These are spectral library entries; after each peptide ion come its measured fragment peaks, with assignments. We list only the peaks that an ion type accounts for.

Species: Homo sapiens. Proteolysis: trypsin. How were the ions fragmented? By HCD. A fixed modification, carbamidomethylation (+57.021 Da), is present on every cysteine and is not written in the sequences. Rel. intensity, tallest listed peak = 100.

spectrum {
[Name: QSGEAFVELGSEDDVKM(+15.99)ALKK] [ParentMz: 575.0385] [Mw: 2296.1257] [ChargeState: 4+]
101.071 <7> (a1)
102.055 <36> (imm. E)
120.081 <60> (imm. F)
129.102 <100> (y1-H2O)
130.086 <14> (y1-NH3)
145.060 <7> (int SG)
147.113 <28> (y1)
187.071 <10> (int GE)
201.123 <15> (int VE-CO)
219.149 <8> (int FV-CO)
229.118 <15> (int VE)
247.144 <9> (int FV)
258.107 <14> (int GEA)
274.103 <7> (int SGE)
275.207 <13> (y2)
345.139 <8> (int SGEA)
385.136 <9> (b4-NH3)
455.188 <10> (b5-H2O)
456.172 <19> (b5-NH3)
473.197 <14> (b5)
532.295 <9> (y9++)
596.816 <9> (y10++)
602.256 <21> (b6-H2O)
603.243 <16> (b6-NH3)
620.266 <32> (b6)
636.843 <23> (y12-CH4SO++)
659.832 <10> (y12-H2O++)
668.841 <83> (y12++)
693.384 <10> (y13-CH4SO++)
701.325 <7> (b7-H2O)
702.314 <7> (b7-NH3)
716.373 <7> (y13-H2O++)
719.334 <11> (b7)
725.385 <32> (y13++)
780.900 <16> (y14-H2O++)
789.904 <18> (y14++)
830.365 <8> (b8-H2O)
848.375 <14> (b8)
}
ID confidence: 99%

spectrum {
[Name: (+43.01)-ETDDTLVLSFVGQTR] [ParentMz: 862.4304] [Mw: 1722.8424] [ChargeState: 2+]
217.082 <7> (int TD)
274.101 <6> (b2)
276.166 <14> (y2)
314.097 <5> (int TDD-H2O)
332.108 <14> (int TDD)
371.118 <6> (b3-H2O)
389.127 <4> (b3)
404.225 <10> (y3)
433.156 <8> (int TDDT)
461.246 <44> (y4)
486.145 <7> (b4-H2O)
504.157 <5> (b4)
560.315 <23> (y5)
587.193 <53> (b5-H2O)
605.204 <52> (b5)
700.277 <59> (b6-H2O)
707.382 <37> (y6)
718.287 <27> (b6)
794.413 <83> (y7)
817.355 <25> (b7)
889.493 <5> (y8-H2O)
907.497 <100> (y8)
1006.566 <71> (y9)
1119.653 <20> (y10)
1220.691 <12> (y11)
1335.716 <5> (y12)
}
ID confidence: 99%